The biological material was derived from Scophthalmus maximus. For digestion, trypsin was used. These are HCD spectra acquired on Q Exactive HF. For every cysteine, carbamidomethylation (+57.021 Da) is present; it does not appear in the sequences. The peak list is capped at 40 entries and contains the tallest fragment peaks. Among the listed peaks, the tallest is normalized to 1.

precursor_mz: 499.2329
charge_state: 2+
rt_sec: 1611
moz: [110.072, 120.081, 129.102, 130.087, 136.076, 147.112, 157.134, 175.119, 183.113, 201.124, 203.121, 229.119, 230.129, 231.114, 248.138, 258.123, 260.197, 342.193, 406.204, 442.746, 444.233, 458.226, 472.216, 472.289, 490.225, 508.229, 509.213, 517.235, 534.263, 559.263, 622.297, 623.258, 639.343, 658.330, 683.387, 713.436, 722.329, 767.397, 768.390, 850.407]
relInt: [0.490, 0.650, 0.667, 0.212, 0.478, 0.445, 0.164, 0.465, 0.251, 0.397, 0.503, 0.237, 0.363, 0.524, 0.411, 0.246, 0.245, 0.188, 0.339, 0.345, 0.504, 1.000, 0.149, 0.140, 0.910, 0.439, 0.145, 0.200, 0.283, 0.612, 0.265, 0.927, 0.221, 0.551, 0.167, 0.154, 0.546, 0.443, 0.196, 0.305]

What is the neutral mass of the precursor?
In daltons, 996.451, from (m/z − 1.00728) × 2.

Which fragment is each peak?
ion	m/z
y4	623.258
b4	490.225
Imm-F	120.081
y4-CH4SO	559.263
y5-CH4SO	658.330
y5	722.329
y3-CH4SO	444.233
y1	175.119
y3	508.229
a2	248.138
b2-H2O	258.123
b4-H2O	472.216

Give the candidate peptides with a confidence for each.
QFVDWM[Oxidation]R (confidence 99%)

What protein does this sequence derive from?
Putative utrophin (SMAX5B_019673, A0A2U9CTT6), residues 3159 to 3165; it is shared, with other genes numbering 1.

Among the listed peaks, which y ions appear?
y1, y3, y4 and y5.

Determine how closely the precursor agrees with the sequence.
That is an error of +2.5 ppm, since the calculated m/z is 499.2316.